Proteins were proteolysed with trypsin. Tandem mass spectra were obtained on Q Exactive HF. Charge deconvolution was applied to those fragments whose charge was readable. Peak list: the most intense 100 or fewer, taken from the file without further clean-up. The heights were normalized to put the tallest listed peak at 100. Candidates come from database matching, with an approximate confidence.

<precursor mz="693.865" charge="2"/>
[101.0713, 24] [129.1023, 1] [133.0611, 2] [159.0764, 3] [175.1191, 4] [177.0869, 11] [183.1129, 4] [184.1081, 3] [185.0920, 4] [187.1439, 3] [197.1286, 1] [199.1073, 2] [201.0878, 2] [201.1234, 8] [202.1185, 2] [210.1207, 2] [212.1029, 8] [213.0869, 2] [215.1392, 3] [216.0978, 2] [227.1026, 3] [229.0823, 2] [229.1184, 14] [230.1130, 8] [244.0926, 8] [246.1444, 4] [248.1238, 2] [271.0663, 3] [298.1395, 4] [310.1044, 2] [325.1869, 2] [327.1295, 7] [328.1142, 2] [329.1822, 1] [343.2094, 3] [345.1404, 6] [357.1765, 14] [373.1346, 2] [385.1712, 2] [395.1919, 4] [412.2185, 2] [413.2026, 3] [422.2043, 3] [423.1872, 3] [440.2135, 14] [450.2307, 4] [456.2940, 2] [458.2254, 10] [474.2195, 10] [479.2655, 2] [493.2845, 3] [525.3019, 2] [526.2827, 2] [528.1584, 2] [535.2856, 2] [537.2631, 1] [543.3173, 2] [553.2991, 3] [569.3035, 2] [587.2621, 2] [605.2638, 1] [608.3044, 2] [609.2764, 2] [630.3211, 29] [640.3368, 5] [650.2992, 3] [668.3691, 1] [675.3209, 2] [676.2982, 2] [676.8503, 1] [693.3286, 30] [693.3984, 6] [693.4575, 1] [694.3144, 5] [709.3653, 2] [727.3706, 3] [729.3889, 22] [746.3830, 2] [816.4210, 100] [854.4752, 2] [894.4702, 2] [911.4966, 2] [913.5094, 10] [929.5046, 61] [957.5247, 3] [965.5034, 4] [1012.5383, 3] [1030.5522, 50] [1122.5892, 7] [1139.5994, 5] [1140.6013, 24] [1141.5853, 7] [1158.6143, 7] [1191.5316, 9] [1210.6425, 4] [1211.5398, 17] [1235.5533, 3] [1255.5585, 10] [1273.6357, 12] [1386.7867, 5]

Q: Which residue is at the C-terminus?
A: Alanine, symbol A.

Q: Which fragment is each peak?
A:
| m/z | ion |
|---|---|
| 177.0869 | y2 |
| 248.1238 | y3 |
| 474.2195 | y5 |
| 630.3211 | y6 |
| 729.3889 | y7 |
| 816.4210 | y8 |
| 929.5046 | y9 |
| 1030.5522 | y10 |
| 1158.6143 | y11 |
| 1273.6357 | y12 |
| 229.1184 | b2 |
| 357.1765 | b3 |
| 458.2254 | b4 |
| 913.5094 | b8 |
| 1139.5994 | b10 |
| 1210.6425 | b11 |
| 159.0764 | y2-H2O |
| 230.1130 | y3-H2O |
| 911.4966 | y9-H2O |
| 1012.5383 | y10-H2O |
| 1140.6013 | y11-H2O |
| 1141.5853 | y11-NH3 |
| 440.2135 | b4-H2O |
| 553.2991 | b5-H2O |
| 201.1234 | a2 |
| 329.1822 | a3 |
| 187.1439 | internal-TL-CO |
| 197.1286 | internal-TL-H2O |
| 199.1073 | internal-PE-CO |
| 201.0878 | internal-EA |
| 215.1392 | internal-TL |
| 216.0978 | internal-DQ-CO |
| 227.1026 | internal-PE |
| 244.0926 | internal-DQ |
| 298.1395 | internal-PEA |
| 327.1295 | internal-DQT-H2O |
| 343.2094 | internal-SVR |
| 345.1404 | internal-DQT |
| 385.1712 | internal-PEAS |
| 456.2940 | internal-LSVR |
| 101.0713 | imm Q |

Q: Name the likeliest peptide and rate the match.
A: LDQTLSVRPEASA
Match probability: 99%

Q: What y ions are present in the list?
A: y2, y3, y5, y6, y7, y8, y9, y10, y11 and y12.

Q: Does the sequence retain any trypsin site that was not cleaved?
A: No missed cleavages.

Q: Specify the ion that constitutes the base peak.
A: What appears at m/z 816.4210 is y8, namely the last 8 residues (SVRPEASA), charge 1+.

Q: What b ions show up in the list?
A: b2, b3, b4, b8, b10 and b11.